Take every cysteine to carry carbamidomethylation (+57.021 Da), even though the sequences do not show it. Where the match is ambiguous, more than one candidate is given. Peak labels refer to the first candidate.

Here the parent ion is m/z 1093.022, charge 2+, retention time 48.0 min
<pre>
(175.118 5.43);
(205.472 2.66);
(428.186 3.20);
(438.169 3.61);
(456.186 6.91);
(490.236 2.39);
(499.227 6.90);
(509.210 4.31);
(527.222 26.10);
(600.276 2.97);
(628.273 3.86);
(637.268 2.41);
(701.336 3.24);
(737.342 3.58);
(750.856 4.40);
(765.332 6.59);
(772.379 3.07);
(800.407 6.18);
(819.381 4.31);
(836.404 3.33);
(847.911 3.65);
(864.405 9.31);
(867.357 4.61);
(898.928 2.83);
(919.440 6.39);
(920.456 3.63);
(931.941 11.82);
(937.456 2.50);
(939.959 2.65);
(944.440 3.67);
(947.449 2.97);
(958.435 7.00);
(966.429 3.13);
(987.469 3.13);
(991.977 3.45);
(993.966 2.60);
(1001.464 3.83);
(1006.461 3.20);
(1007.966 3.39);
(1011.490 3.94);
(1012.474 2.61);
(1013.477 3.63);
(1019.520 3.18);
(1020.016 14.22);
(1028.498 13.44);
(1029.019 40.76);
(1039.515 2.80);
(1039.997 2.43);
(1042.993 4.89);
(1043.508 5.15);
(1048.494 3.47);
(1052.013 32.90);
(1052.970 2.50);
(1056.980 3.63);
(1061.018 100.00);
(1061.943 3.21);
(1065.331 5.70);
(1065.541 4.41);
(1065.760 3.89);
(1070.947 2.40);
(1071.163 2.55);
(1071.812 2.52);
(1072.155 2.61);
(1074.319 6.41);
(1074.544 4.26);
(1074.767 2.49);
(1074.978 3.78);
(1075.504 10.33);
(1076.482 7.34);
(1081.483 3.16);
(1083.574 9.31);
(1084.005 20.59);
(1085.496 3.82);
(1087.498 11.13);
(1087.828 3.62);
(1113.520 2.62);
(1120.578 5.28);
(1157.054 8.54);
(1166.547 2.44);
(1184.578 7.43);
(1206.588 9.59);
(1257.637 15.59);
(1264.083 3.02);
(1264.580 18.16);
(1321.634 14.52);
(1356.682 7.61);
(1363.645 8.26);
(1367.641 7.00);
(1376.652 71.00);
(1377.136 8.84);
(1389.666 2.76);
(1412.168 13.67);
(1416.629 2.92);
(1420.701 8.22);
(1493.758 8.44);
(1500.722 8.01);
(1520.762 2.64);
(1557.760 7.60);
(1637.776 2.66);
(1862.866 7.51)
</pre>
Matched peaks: 175.118 = y(1), 490.236 = y(5), 628.273 = b(5), 637.268 = y(6), 701.336 = b(6)-CH4SO, 737.342 = a(6), 765.332 = b(6), 800.407 = b(7)-CH4SO, 836.404 = a(7), 847.911 = y(15)²⁺, 864.405 = b(7), 920.456 = y(9), 1001.464 = b(8), 1019.520 = y(10)-CH4SO, 1028.498 = y(18)²⁺, 1061.018 = precursor-CH4SO²⁺, 1084.005 = precursor-H2O²⁺, 1120.578 = y(11)-CH4SO, 1166.547 = y(11)-H2O, 1184.578 = y(11), 1257.637 = y(12)-CH4SO, 1321.634 = y(12), 1420.701 = y(13), 1493.758 = y(14)-CH4SO, 1557.760 = y(14)
Peptide candidates:
1) ELM[+15.9949]THHVHTYGLIM[+15.9949]GGSNR (high)
Modified residues: oxidation on M3 and oxidation on M14
Explained intensity: 33%
Cleavages seen: 10 of 18
From protein: ATP-dependent RNA helicase DDX18 (DDX18, Q9NVP1)
Residues: 273-291
Organism: Homo sapiens
Observed mass: 2184.029 Da
Residues whose order the peaks leave open: L2-T4, T9-Y10, G11-I13, G15-N18

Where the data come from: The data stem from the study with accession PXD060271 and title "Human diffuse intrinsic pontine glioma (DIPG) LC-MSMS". Sample source (organism): Homo sapiens. The proteins were cleaved with trypsin. How were the spectra acquired? On Q Exactive HF, using HCD.